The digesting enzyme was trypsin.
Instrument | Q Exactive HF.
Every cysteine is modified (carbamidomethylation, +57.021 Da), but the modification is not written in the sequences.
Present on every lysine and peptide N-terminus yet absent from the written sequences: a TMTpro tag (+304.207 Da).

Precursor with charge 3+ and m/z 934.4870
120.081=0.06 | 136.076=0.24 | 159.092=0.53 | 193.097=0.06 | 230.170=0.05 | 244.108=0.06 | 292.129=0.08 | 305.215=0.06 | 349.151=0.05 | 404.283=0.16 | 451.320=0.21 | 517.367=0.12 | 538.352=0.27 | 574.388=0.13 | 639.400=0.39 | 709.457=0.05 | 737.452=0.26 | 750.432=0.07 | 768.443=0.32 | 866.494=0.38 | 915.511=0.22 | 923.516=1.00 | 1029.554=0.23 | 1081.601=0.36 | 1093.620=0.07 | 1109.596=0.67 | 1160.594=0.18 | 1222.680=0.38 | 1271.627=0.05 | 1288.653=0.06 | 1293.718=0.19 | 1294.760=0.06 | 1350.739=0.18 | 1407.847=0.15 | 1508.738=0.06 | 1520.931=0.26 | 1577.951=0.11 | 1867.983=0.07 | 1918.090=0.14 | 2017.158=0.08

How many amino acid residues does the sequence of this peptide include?
Residues: 19.

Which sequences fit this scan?
VLGYEGWLAGYQMNFETSK - 0.99

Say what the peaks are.
923.52 (b6+), 1109.60 (b7+), 159.09 (immonium W), 639.40 (y3+), 866.49 (b5+), 1222.68 (b8+), 1081.60 (a7+), 768.44 (y4+), 538.35 (y2+), 737.45 (b4+), 136.08 (immonium Y), 1029.55 (y6+), 915.51 (y5+), 451.32 (y1+), 1293.72 (b9+), 1160.59 (y7+), 1350.74 (b10+), 404.28 (b1+), 574.39 (b3+), 517.37 (b2+), 292.13 (int. YQ), 750.43 (y4-H2O+), 305.22 (whole tag), 1288.65 (y8+), 120.08 (immonium F), 1508.74 (y10+), 244.11 (int. GW), 1271.63 (y8-NH3+), 349.15 (int. GYQ), 709.46 (a4+)

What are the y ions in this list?
y1, y2, y3, y4, y5, y6, y7, y8 and y10.